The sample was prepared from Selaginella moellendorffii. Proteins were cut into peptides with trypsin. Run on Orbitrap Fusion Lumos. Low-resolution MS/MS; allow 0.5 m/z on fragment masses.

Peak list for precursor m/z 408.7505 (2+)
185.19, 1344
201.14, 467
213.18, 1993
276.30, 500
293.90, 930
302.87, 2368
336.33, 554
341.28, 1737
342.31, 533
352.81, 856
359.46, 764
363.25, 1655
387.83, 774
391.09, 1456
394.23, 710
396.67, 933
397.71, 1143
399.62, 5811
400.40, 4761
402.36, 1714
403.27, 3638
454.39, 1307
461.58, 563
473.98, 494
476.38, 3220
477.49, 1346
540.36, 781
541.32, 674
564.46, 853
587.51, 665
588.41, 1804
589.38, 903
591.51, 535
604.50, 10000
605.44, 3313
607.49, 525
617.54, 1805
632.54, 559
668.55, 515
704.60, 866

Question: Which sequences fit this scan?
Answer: VLQLSTR
Match confidence: very high

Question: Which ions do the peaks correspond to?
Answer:
- a2+, 185.19
- b2+, 213.18
- y2+, 276.30
- y5-H2O++, 293.90
- y5++, 302.87
- b3+, 341.28
- y6++, 359.46
- y3+, 363.25
- parent-H2O++, 399.62
- b4+, 454.39
- y4+, 476.38
- y4+ isotope, 477.49
- y5+, 604.50
- y5+ isotope, 605.44

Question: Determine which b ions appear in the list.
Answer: b2, b3 and b4.

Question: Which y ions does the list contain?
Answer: y2, y3, y4, y5 and y6.